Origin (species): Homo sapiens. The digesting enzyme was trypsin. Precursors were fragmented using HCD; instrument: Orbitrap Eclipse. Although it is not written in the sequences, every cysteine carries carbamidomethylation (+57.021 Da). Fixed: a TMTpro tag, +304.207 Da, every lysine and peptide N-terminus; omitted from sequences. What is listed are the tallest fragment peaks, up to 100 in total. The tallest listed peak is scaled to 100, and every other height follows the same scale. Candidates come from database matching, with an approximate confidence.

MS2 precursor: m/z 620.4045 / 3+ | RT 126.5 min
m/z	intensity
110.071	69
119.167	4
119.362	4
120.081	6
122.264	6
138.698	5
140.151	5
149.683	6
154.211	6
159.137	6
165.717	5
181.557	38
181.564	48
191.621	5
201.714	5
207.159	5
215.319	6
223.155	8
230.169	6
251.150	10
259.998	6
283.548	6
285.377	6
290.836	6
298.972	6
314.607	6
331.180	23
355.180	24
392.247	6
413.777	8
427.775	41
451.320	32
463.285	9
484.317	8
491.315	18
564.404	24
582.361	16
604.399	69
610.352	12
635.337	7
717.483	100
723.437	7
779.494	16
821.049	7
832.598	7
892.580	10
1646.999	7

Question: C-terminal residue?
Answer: Residue: lysine (K).

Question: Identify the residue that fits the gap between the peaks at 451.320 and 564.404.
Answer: The spacing comes out at 113.084. That corresponds to leucine or isoleucine (L/I), residue mass 113.084.

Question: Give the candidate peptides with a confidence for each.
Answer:
- SVILHLLSQLK (prob. 0.99)

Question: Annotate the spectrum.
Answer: y1 = 451.320, y2 = 564.404, y4 = 779.494, y5 = 892.580, b1 = 392.247, b2 = 491.315, b3 = 604.399, b4 = 717.483, b5 2+ = 427.775, b6 2+ = 484.317, internal-LH-CO = 223.155, internal-LH = 251.150, immonium H = 110.071

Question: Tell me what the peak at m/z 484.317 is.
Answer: The signal at m/z 484.317 corresponds to b6 2+, namely the first 6 residues (SVILHL), charge 2+.

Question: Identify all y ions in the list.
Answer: y1, y2, y4 and y5.